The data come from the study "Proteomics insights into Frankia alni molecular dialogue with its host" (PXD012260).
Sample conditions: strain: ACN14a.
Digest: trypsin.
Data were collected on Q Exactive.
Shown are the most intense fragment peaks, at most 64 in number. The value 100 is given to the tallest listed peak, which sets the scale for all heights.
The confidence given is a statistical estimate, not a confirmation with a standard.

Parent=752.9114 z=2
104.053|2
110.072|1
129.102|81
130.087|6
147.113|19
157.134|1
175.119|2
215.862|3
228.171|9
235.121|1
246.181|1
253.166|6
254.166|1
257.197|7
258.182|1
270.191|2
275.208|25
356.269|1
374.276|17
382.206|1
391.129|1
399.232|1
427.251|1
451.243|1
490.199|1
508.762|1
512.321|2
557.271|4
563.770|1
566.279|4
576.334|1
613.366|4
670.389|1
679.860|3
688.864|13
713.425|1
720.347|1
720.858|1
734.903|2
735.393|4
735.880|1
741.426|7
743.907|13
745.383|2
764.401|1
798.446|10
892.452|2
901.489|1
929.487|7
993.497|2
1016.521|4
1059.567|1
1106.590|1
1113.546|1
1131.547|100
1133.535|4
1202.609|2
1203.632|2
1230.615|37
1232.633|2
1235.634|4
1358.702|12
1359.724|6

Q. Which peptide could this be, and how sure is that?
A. LRELTGAGMSDVKK (0.99)

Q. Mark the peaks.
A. imm. M (104.053), y1-18 (129.102), y1-17 (130.087), y1 (147.113), int(VK) (228.171), b2-17 (253.166), y2-18 (257.197), y2-17 (258.182), b2 (270.191), y2 (275.208), y3 (374.276), b3-17 (382.206), int(GMSD) (391.129), b3 (399.232), b10^2+ (508.762), b4 (512.321), b11-18^2+ (557.271), b11^2+ (566.279), y5 (576.334), b5 (613.366), b6 (670.389), b13^2+ (679.860), b7 (741.426), parent-18^2+ (743.907), y7 (764.401), b8 (798.446), y9 (892.452), a9 (901.489), b9 (929.487), y10 (993.497), b10 (1016.521), y11 (1106.590), b11-18 (1113.546), b11 (1131.547), b12 (1230.615), y12 (1235.634), b13 (1358.702)

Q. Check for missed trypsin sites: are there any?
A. Cleavage did not occur after R2 and K13; the total is 2.

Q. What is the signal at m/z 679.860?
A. That's b13^2+ at m/z 679.860, in other words the first 13 residues (LRELTGAGMSDVK), charge 2+.

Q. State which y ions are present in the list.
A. y1, y2, y3, y5, y7, y9, y10, y11 and y12.